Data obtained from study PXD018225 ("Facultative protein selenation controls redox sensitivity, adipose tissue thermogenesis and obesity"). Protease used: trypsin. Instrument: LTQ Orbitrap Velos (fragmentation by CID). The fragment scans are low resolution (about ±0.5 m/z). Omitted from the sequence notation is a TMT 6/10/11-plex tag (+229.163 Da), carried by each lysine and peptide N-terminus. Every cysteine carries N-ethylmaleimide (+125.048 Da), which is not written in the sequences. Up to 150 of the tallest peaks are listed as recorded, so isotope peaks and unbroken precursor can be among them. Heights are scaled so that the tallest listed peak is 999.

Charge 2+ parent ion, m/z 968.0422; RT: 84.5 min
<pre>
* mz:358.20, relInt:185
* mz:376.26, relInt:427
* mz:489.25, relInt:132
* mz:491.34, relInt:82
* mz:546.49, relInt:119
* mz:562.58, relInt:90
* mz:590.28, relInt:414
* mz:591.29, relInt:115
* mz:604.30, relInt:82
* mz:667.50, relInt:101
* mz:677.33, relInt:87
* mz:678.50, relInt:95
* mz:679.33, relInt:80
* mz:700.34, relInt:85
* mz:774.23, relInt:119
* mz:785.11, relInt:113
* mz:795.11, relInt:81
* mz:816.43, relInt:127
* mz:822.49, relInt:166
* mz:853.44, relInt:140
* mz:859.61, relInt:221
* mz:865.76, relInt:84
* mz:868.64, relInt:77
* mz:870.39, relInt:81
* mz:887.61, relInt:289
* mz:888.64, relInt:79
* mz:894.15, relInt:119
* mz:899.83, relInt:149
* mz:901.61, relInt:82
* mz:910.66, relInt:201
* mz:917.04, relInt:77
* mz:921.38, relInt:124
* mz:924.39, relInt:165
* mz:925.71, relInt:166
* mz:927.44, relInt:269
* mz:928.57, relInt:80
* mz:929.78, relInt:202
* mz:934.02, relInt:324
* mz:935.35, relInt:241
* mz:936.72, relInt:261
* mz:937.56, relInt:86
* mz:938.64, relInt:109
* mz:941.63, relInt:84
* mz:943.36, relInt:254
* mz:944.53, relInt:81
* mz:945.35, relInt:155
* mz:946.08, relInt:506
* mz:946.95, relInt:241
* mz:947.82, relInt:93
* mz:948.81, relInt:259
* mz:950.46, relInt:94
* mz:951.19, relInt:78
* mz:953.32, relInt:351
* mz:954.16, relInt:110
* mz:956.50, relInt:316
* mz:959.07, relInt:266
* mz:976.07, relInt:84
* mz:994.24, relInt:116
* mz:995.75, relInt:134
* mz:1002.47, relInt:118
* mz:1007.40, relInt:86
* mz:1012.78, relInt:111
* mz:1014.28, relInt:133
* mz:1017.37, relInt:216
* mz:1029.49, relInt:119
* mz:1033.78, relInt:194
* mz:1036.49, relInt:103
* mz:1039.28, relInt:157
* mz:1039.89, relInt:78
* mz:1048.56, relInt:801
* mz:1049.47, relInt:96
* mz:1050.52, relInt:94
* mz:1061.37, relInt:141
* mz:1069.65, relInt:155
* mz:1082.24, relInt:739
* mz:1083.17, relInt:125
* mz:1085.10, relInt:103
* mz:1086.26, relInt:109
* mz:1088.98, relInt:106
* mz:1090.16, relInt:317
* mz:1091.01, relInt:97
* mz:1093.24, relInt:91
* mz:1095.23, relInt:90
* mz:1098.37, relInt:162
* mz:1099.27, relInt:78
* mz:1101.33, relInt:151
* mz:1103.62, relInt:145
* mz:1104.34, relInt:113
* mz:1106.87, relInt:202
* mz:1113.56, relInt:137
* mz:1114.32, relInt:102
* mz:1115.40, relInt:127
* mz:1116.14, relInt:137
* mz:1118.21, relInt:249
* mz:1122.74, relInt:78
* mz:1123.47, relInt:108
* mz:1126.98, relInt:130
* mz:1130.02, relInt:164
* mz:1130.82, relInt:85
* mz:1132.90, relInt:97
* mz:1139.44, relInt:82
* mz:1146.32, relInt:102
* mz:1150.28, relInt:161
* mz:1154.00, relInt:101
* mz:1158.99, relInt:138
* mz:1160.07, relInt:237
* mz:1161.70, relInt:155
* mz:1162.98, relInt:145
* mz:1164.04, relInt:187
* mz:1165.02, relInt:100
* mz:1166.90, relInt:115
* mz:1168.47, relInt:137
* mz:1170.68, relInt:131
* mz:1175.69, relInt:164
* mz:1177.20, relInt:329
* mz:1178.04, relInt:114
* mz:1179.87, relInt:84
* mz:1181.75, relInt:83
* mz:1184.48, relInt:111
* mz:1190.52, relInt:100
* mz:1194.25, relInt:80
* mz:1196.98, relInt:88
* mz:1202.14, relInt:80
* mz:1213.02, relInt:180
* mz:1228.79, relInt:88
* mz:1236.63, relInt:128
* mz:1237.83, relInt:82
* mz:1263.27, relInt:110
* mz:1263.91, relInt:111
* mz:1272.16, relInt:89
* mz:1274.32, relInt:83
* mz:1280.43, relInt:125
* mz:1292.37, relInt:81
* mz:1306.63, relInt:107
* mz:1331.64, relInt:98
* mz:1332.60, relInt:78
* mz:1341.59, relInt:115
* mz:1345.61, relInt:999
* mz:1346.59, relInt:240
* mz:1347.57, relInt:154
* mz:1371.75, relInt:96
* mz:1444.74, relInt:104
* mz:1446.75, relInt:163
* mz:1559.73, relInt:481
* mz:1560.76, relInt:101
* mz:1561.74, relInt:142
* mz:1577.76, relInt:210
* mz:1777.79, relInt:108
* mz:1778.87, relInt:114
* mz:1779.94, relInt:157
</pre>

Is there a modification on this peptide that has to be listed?
No, there is none to report.

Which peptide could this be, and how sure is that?
QMTPSLPEAFLDK
Confidence: 99%
Also possible: nothing close

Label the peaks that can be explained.
358.20  b1
376.26  y1
489.25  b2
491.34  y2
590.28  b3
591.29  b3 13C
604.30  y3
822.49  y5
870.39  b6-NH3
956.50  a7
959.07  prec-H2O^2
1048.56  y7
1049.47  y7 13C
1113.56  b8
1161.70  y8
1331.64  b10
1332.60  b10 13C
1345.61  y10
1346.59  y10 13C
1444.74  b11
1446.75  y11
1559.73  b12
1577.76  y12